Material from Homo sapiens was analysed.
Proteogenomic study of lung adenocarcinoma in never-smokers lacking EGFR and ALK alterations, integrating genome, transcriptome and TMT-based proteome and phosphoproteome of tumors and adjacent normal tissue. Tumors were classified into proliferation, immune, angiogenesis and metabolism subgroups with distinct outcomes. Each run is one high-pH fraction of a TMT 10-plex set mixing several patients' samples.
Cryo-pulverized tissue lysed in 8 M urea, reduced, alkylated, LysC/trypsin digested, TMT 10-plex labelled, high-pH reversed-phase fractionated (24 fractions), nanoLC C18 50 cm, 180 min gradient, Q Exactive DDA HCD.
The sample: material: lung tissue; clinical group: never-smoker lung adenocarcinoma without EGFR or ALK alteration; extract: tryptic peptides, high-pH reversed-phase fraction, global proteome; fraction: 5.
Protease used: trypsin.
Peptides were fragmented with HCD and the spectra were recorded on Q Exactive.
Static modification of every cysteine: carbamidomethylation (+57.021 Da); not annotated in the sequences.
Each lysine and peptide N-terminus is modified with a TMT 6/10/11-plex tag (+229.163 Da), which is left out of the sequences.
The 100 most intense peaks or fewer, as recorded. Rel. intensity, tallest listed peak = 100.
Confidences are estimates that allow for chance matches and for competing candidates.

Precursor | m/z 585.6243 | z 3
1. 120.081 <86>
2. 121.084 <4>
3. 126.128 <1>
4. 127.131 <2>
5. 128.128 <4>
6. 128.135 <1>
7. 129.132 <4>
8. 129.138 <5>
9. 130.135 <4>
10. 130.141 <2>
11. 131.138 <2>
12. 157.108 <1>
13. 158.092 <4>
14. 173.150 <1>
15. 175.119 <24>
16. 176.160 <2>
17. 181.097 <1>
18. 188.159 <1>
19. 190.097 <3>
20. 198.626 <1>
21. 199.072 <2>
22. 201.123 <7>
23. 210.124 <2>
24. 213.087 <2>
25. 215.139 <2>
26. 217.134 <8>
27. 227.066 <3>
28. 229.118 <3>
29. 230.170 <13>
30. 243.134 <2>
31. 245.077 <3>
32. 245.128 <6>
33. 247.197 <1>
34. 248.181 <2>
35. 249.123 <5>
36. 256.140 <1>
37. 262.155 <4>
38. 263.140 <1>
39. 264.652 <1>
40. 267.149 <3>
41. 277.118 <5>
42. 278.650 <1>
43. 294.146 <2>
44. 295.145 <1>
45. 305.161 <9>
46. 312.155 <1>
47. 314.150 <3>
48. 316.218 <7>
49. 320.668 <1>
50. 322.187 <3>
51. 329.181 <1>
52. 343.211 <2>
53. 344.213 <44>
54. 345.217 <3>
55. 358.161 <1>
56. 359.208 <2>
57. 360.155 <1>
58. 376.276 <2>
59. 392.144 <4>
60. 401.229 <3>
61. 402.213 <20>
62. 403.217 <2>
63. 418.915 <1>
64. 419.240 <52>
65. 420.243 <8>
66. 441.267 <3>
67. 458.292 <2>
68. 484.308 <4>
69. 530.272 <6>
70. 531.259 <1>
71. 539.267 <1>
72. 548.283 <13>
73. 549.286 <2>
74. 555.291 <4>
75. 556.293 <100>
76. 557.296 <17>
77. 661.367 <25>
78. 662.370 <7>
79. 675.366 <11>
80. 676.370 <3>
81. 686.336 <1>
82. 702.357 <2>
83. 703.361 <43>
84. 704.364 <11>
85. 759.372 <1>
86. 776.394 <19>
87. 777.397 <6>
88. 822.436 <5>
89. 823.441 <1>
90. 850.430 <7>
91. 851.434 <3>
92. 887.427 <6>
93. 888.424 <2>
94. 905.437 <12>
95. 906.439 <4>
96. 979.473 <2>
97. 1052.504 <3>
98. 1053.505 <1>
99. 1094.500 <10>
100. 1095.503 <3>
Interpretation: NPDFFEDLEPFR, probability 99%
Molecular formula: C79[13C]4H116N17[15N]O24 | Precursor error: -0.2 ppm | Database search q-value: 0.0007 | From protein: Calnexin (CANX, P27824) | Precursor neutral mass: 1753.851 Da | Residues the ladder does not order: none
Peak labels: 120.081 is imm(F), 121.084 is imm(F) isotope, 126.128 is tag reporter, 127.131 is tag reporter, 128.128 is tag reporter, 128.135 is tag reporter, 129.132 is tag reporter, 129.138 is tag reporter, 130.135 is tag reporter, 130.141 is tag reporter, 131.138 is tag reporter, 157.108 is y1-18, 158.092 is y1-17, 175.119 is y1, 201.123 is int(DL-28), 210.124 is y3^2+, 213.087 is int(PD), 215.139 is int(LE-28), 217.134 is int(PF-28), 227.066 is int(ED-18), 229.118 is int(DL), 230.170 is cleaved tag, 243.134 is int(LE), 245.077 is int(ED), 245.128 is int(PF), 249.123 is int(FE-28), 267.149 is int(FF-28), 277.118 is int(FE), 295.145 is int(FF), 305.161 is y2-17, 316.218 is a1, 322.187 is y2, 344.213 is b1, 345.217 is b1 isotope, 358.161 is int(EDL), 360.155 is int(PDF), 392.144 is int(FED), 401.229 is y3-18, 402.213 is y3-17, 403.217 is y3-17 isotope, 419.240 is y3, 420.243 is y3 isotope, 441.267 is b2, 530.272 is y4-18, 531.259 is y4-17, 539.267 is b3-17, 548.283 is y4, 549.286 is y4 isotope, 556.293 is b3, 557.296 is b3 isotope, 661.367 is y5, 662.370 is y5 isotope, 675.366 is a4, 676.370 is a4 isotope, 686.336 is b4-17, 703.361 is b4, 704.364 is b4 isotope, 759.372 is y6-17, 776.394 is y6, 777.397 is y6 isotope, 822.436 is a5, 823.441 is a5 isotope, 850.430 is b5, 851.434 is b5 isotope, 887.427 is y7-18, 888.424 is y7-18 isotope, 905.437 is y7, 906.439 is y7 isotope, 979.473 is b6, 1052.504 is y8, 1053.505 is y8 isotope, 1094.500 is b7, 1095.503 is b7 isotope